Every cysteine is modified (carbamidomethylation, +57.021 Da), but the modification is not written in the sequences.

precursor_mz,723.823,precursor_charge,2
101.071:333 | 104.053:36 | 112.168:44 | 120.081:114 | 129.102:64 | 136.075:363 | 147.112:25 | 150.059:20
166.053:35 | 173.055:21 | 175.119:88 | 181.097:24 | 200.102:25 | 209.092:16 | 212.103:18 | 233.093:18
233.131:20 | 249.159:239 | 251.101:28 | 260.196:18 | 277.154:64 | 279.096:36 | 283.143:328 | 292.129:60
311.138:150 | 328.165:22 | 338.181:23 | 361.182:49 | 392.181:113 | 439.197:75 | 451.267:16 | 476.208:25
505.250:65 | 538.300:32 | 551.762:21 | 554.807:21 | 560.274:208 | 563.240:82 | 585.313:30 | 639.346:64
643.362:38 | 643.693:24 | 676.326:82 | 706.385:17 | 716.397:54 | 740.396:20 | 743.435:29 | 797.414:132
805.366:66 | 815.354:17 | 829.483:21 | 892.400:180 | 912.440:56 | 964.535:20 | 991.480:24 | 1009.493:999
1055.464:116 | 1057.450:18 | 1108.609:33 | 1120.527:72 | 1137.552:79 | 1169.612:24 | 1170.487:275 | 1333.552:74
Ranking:
- IYDYSELSDADR | confident
Modifications: none; Chemical formula: C62H91N15O25; Intensity explained: 33%; Bonds covered: 10 of 11; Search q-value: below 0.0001; Source protein: Cytidine deaminase (cdd, A0A6N2W199); Location: 12-23; Measured neutral mass: 1445.631 Da
Fragment assignments:
| m/z | ion |
|---|---|
| 136.075 | imm(Y) |
| 1170.487 | y10 |
| 249.159 | a2 |
| 892.400 | y8 |
| 1055.464 | y9 |
| 392.181 | b3 |
| 175.119 | y1 |
| 676.326 | y6 |
| 563.240 | y5 |
| 1333.552 | y11 |
| 805.366 | y7 |
| 277.154 | b2 |
| 361.182 | y3 |
| 476.208 | y4 |
Probably mixed in: FYQPDGTTSLYR/2 at m/z 724.35, with b2 311.138, y2 338.181, b3 439.197, y3 451.267, y4 538.300, y5 639.346, y6 740.396, y7 797.414, y8 912.440, y9 1009.493, y10 1137.552

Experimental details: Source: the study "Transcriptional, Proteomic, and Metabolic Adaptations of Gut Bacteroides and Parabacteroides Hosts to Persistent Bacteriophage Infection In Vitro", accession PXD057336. Proteins were cut into peptides with trypsin. Fragmentation: HCD; instrument: Orbitrap Exploris 480.